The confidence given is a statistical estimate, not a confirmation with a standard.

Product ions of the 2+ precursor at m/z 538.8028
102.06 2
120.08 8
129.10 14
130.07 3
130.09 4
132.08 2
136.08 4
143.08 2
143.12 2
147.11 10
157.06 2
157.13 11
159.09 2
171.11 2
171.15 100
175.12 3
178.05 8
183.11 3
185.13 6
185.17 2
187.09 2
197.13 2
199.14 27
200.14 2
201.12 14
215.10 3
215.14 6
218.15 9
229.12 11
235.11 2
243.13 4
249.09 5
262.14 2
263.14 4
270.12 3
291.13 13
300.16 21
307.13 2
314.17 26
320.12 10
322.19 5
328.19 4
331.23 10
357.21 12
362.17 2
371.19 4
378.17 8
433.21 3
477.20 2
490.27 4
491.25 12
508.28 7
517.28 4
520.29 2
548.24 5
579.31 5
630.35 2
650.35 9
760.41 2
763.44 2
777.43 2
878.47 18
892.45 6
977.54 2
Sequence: EALLAAFDVK
Match confidence: 0.98
Formula: C50H81N11O15
Error: -0.3 ppm
Matched intensity: 21%
Bond coverage: 5 of 9
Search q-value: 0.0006
Source protein: DUF4901 domain-containing protein (ycdC, A0AAQ3II55)
Position in protein: 407-416
Neutral mass: 1075.591 Da
Peaks accounted for: 314.17 b3 | 129.10 y1-H2O | 491.25 y4-NH3 | 147.11 y1 | 650.35 y6 | 120.08 immonium F | 508.28 y4 | 579.31 y5 | 490.27 y4-H2O | 130.09 y1-NH3 | 102.06 a1 | 763.44 y7

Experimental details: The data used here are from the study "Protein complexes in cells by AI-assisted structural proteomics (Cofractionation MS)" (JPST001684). Species of origin: Bacillus subtilis subsp. subtilis str. 168. Experimental condition: strain: 168. The proteins were cleaved with trypsin. The mass spectrometer used for acquisition was Q Exactive.